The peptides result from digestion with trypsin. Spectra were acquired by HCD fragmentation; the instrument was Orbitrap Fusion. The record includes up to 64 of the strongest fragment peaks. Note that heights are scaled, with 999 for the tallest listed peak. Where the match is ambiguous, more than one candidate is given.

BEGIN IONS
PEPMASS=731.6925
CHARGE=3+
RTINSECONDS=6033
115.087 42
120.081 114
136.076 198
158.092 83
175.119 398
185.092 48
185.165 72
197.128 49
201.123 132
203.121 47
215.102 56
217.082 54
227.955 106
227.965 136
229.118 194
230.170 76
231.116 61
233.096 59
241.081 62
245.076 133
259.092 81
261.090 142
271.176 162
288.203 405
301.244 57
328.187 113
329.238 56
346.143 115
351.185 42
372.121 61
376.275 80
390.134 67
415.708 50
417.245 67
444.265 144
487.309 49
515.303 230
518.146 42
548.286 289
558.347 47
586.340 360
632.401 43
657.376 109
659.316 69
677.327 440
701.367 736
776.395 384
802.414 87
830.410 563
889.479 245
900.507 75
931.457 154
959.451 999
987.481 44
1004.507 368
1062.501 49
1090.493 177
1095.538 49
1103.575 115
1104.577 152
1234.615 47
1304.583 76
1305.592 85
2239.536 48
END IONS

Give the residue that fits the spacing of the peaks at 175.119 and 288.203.
For a gap of 113.084, the match is leucine or isoleucine (L/I), with residue mass 113.084.

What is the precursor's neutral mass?
Multiplying (m/z − 1.00728) by 3 gives a neutral mass of 2192.056 Da.

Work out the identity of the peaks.
175.12 y1
288.20 y2
417.25 y3
548.29 y4
677.33 y5
776.40 y6
889.48 y7
1004.51 y8
1103.58 y9
1234.62 y10
329.24 b1
444.27 b2
515.30 b3
586.34 b4
701.37 b5
830.41 b6
959.45 b7
1090.49 b8
1304.58 b10
158.09 y1-NH3
271.18 y2-NH3
659.32 y5-H2O
987.48 y8-NH3
301.24 a1
487.31 a3
558.35 a4
802.41 a6
931.46 a7
1062.50 a8
201.12 internal DL-CO
203.12 internal MV-CO
215.10 internal VD
217.08 internal DE-CO
229.12 internal DL
231.12 internal MV
233.10 internal EM-CO
241.08 internal EE-H2O
245.08 internal DE
259.09 internal EE
261.09 internal EM
328.19 internal VDL
346.14 internal MVD
372.12 internal EEM-H2O
390.13 internal EEM
230.17 intact tag
1104.58 y9 M+1
1305.59 b10 M+1

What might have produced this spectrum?
#1 (+229.16)-VDAADEEMVDLVEMEIR (prob. 99%)

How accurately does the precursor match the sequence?
Referenced to the computed m/z of 731.6921, the error is +0.6 ppm.